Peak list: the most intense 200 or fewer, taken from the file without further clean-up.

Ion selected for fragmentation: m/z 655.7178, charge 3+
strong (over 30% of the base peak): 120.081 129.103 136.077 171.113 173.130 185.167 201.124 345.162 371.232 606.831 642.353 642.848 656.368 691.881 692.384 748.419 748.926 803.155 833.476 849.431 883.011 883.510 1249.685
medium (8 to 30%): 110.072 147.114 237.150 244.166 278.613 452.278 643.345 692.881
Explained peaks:
  606.831 y13²⁺
  642.353 y14²⁺ +A
  691.881 y15²⁺ +V
  748.419 y16²⁺ +L
  833.476 y18²⁺ +AV
  883.011 y19²⁺ +V
  201.124 b2 +TV
  371.232 b4 +VA
  173.130 a2
  171.113 VA internal
  642.848 y14²⁺+i
  643.345 y14²⁺+2i
  692.384 y15²⁺+i
  692.881 y15²⁺+2i
  748.926 y16²⁺+i
  883.510 y19²⁺+i
Leading candidate: TVVAVLVAAADAVSAARPGAR (90%)
Elemental formula: C85H149N27O26
Calculated mass: 1964.1167 Da
Matched intensity: 60%
Backbone bonds with an ion: 7 of 20
Protein: Ribonuclease Y (rny, A0A8S0WH74)
Protein's organism: Acididesulfobacillus acetoxydans
Stretches of unproven order: T1-V2, A9-R21

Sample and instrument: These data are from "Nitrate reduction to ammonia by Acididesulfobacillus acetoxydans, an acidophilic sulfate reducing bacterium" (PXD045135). The sample is from Acididesulfobacillus acetoxydans. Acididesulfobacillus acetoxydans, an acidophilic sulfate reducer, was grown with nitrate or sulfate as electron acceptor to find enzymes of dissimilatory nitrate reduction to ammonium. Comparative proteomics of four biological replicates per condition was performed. Experimental condition: strain: DSM 29876; material: cells; medium: anoxic basal medium with glycerol and yeast extract; time: mid-exponential phase; treatment: nitrate as electron acceptor (20 mM nitrate). The peptides come from proteins digested with trypsin. Instrument: Orbitrap Exploris 480; fragmentation: HCD.